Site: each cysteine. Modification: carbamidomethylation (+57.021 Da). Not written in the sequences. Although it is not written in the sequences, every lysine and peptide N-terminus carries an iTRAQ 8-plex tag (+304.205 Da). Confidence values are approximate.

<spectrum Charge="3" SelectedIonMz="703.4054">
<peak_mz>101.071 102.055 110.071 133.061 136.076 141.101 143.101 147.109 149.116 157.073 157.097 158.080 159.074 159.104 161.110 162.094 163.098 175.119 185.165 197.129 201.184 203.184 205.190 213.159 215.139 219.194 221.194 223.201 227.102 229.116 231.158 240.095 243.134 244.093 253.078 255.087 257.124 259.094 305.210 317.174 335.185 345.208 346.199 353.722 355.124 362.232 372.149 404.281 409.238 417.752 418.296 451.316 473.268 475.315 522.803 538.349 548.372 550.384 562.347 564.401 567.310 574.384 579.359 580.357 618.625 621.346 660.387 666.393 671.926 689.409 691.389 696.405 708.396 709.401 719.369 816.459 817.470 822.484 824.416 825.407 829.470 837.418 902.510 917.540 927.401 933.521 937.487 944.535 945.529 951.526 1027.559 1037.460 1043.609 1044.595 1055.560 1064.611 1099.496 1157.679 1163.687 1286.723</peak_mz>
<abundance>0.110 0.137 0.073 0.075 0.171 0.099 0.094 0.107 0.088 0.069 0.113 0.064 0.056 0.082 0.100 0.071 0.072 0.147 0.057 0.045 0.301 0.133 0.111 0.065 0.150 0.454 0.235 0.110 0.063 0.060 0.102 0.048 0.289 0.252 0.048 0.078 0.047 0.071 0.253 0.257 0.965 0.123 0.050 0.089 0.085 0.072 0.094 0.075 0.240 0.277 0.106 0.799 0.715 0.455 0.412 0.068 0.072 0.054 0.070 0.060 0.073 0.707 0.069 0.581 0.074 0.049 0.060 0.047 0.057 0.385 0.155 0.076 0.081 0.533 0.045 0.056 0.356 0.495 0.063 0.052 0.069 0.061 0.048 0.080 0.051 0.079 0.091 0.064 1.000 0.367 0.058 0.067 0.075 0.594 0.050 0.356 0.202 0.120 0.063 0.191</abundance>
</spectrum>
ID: GLVDQQVLELEEK
Conf.: 99%
Modifications: only the fixed ones; Formula: C79[13C]14H158N22[15N]2O30; Theoretical neutral mass: 2107.1986 Da; Backbone bonds with an ion: 12 of 12; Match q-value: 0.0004; From protein: Smr domain-containing protein (PTTT1_LOCUS18019, A0A8J9X347); Organism: Phaeodactylum tricornutum; Observed mass: 2107.194 Da; Stretches of unproven order: none
Fragment matches: 101.07 is imm. Q; 102.06 is imm. E; 185.17 is int LV-CO; 213.16 is int LV; 215.14 is int LE-CO; 243.13 is int LE; 244.09 is int DQ; 257.12 is int QQ; 305.21 is whole tag; 346.20 is y3-H2O++; 362.23 is b1; 372.15 is int DQQ; 451.32 is y1; 475.32 is b2; 562.35 is y2-H2O; 574.38 is b3; 580.36 is y2; 689.41 is b4; 691.39 is y3-H2O; 709.40 is y3; 817.47 is b5; 822.48 is y4; 933.52 is y5-H2O; 945.53 is b6; 951.53 is y5; 1027.56 is b7-NH3; 1044.60 is b7; 1064.61 is y6; 1157.68 is b8; 1163.69 is y7; 1286.72 is b9

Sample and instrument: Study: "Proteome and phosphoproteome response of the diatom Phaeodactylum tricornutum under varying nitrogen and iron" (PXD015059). Sample: Phaeodactylum tricornutum. Sample details: material: cells. Enzymatic digestion was performed using trypsin. Source instrument: LTQ Orbitrap Velos.